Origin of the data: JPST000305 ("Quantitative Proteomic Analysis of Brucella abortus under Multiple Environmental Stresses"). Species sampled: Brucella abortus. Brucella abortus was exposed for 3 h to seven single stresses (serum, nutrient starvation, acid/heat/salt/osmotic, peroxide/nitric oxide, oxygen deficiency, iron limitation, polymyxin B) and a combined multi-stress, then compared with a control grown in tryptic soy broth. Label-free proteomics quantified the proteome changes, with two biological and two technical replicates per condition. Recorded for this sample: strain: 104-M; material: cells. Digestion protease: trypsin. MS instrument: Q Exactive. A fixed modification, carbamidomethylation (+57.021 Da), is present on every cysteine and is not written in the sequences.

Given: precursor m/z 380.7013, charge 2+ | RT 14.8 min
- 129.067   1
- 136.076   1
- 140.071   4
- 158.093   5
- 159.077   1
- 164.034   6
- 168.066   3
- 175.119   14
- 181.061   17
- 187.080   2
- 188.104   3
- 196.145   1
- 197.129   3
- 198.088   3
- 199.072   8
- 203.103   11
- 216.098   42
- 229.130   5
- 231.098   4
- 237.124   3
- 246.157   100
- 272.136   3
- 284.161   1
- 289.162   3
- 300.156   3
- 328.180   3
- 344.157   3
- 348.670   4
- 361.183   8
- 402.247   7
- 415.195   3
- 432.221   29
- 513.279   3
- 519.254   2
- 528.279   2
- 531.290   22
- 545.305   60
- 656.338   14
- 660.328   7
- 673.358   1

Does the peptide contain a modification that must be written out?
None.

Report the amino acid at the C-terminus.
Residue: arginine (R).

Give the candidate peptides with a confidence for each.
1. SQIADAR - 99%

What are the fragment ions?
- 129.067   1 none
- 136.076   1 none
- 140.071   4 none
- 158.093   5 y1-17
- 159.077   1 none
- 164.034   6 none
- 168.066   3 none
- 175.119   14 y1
- 181.061   17 none
- 187.080   2 none
- 188.104   3 a2
- 196.145   1 none
- 197.129   3 none
- 198.088   3 b2-18
- 199.072   8 b2-17
- 203.103   11 none
- 216.098   42 b2
- 229.130   5 y2-17
- 231.098   4 none
- 237.124   3 none
- 246.157   100 y2
- 272.136   3 none
- 284.161   1 none
- 289.162   3 none
- 300.156   3 int(IAD)
- 328.180   3 y6-18^2+
- 344.157   3 y3-17
- 348.670   4 none
- 361.183   8 y3
- 402.247   7 none
- 415.195   3 y4-17
- 432.221   29 y4
- 513.279   3 none
- 519.254   2 none
- 528.279   2 y5-17
- 531.290   22 none
- 545.305   60 y5
- 656.338   14 y6-17
- 660.328   7 none
- 673.358   1 y6

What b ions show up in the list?
b2.